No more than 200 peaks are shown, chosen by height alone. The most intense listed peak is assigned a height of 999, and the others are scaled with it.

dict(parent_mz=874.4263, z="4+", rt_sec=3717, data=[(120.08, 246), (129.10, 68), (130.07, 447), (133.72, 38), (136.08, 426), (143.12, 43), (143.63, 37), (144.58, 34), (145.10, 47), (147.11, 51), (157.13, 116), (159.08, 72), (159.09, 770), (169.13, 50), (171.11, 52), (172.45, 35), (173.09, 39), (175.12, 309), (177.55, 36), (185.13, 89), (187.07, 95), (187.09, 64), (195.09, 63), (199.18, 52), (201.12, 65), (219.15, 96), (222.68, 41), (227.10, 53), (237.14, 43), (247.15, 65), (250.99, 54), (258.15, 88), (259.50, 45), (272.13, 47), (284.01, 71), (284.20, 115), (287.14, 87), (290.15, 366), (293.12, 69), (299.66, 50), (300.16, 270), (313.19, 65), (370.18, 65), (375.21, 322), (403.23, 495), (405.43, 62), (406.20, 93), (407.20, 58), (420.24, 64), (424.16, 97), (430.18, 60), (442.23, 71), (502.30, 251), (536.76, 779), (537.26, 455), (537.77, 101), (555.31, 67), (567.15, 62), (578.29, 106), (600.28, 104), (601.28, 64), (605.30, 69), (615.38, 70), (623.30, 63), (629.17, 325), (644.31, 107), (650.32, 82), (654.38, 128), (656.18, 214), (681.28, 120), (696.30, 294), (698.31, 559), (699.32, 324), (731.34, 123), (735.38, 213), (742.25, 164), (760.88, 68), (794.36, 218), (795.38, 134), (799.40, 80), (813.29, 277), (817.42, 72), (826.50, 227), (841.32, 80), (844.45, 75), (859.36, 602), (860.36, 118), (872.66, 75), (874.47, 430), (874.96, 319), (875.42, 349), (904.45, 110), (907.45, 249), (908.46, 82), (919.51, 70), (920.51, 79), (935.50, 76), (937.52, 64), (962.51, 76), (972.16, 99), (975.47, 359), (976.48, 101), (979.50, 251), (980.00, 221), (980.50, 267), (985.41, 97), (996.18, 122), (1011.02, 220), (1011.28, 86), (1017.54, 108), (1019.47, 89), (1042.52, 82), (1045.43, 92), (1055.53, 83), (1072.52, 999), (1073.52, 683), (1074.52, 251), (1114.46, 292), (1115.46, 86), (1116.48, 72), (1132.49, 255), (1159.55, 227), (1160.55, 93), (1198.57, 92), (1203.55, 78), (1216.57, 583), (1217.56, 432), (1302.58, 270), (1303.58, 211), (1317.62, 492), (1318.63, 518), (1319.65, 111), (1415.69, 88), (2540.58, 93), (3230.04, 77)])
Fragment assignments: y1 +K (147.11), y3 +PM (375.21), y6 +GPD (644.31), y7 +S (731.34), y9 +PF (975.47), y10 +P (1072.52), y10²⁺ (536.76), y11 +S (1159.55), y12 +G (1216.57), y13 +T (1317.62), b2 +GH (195.09), b7 (696.30), b8 +Y (859.36), b8²⁺ (430.18), b9 +W (1045.43), b10 +S (1132.49), b12 +LG (1302.58), y1-H2O (129.10), y12-H2O (1198.57), y12-NH3²⁺ (600.28), b10-H2O (1114.46), int(LG-CO) (143.12), int(LG) (171.11), int(AD) (187.07), int(IS) (201.12), int(SLG) (258.15), int(LGI) (284.20), int(YE) (293.12), int(YEL) (406.20), int(MYE) (424.16), immonium F (120.08), immonium Y (136.08), immonium W (159.09), y10²⁺ 13C (537.26), y10²⁺ 13C2 (537.77), b8 13C (860.36), y10 13C (1073.52), y10 13C2 (1074.52), b10-H2O 13C (1115.46), y11 13C (1160.55), y12 13C (1217.56), b12 13C (1303.58), y13 13C (1318.63), y13 13C2 (1319.65)
Ranked matches:
1. GHDISADYWSLGILMYELLTGSPPFSGPDPMK [very likely, 90%]
Mods: none; Formula: C160H236N36O48S2; Mass error: +5.3 ppm; Bond coverage: 15 of 31; From protein: cGMP-dependent protein kinase 1 (PRKG1, Q13976); Location: 534-565; Taxon: Homo sapiens; Residues the ladder does not order: G1-H2, D3-D7, L11-G12, I13-L19, P24-F25, G27-D29, P30-M31

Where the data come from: The sample originates from Homo sapiens. Digestion enzyme: trypsin. Fragmentation: HCD.